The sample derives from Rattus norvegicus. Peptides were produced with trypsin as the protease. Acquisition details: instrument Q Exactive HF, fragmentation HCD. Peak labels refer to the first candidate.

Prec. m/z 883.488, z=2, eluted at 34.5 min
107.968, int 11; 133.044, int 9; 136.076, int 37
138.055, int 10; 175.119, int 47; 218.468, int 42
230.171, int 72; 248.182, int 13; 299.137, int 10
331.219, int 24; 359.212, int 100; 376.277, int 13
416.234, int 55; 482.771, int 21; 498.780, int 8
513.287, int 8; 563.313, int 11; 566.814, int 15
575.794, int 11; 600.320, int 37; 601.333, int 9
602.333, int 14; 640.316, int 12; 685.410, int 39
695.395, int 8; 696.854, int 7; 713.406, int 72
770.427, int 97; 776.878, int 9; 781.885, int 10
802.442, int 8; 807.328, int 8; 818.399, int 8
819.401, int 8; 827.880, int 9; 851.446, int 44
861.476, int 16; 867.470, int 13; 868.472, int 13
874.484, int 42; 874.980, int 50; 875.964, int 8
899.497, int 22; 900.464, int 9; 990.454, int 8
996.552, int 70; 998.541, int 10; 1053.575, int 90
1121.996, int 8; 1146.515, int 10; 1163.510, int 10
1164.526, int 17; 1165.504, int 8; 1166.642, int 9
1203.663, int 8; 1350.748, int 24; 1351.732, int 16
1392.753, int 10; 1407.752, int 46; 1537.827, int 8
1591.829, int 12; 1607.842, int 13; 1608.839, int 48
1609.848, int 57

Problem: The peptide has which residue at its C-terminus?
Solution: That is arginine (R).

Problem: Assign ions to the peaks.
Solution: 359.21 b1 | 770.43 b6 | 1053.58 y11 | 230.17 tag ion | 713.41 b5 | 996.55 y10 | 416.23 b2 | 874.98 precursor-NH3++ | 175.12 y1 | 1407.75 y15 | 874.48 precursor-H2O++ | 685.41 a5 | 600.32 b4 | 1350.75 y14 | 331.22 a1 | 899.50 y9 | 868.47 b7 iso1 | 867.47 b7 | 1591.83 b15 | 563.31 y5 | 1166.64 y12 | 695.40 b5-H2O | 513.29 b3 | 802.44 y8 | 498.78 y10++ | 1203.66 b11

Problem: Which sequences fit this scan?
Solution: [+229.1629]-EGPSLGPPPAASTLSR
Certainty: 99%

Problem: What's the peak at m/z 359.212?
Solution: At m/z 359.212 the ion is b1, which denotes the first residue (E), charge 1+.

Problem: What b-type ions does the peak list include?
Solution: b1, b2, b3, b4, b5, b6, b7, b11 and b15.

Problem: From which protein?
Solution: E3 ubiquitin-protein ligase BRE1B (Rnf40, Q8CJB9), residues 619 to 634.